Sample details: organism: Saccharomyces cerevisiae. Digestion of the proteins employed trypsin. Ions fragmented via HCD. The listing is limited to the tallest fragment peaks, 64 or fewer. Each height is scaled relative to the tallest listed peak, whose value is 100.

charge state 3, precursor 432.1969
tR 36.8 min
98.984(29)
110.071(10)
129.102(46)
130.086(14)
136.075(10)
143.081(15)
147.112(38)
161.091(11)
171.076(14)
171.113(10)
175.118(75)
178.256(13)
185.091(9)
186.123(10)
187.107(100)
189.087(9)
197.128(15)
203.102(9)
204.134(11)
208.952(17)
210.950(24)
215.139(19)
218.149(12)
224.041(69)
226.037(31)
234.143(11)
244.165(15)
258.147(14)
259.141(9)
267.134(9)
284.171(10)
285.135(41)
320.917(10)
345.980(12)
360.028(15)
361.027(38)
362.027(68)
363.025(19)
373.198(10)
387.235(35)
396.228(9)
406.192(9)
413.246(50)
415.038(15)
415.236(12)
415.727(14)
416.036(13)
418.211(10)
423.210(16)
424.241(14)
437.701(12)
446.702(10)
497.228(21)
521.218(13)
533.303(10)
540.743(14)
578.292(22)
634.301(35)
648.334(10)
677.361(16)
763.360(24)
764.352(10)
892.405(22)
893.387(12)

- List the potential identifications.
  DVSTEDDETRK (0.99)

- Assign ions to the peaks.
  y1-H2O+ = 129.102; y1-NH3+ = 130.086; y1+ = 147.112; a2+ = 187.107; y4-H2O++ = 258.147; y3-NH3+ = 387.235; y7-H2O++ = 437.701; y7++ = 446.702; y8++ = 497.228; y4+ = 533.303; y9++ = 540.743; y5+ = 648.334; y6+ = 763.360; y7+ = 892.405

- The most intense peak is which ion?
  That's a2+ at m/z 187.107, in other words the first 2 residues (DV), charge 1+, minus CO.

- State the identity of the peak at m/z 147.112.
  The identity of the m/z 147.112 peak is y1+: the last residue (K), charge 1+.

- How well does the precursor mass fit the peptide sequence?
  Taking 432.1968 as the calculated m/z, the error equals +0.3 ppm.

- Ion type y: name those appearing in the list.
  y1, y4, y5, y6, y7, y8 and y9.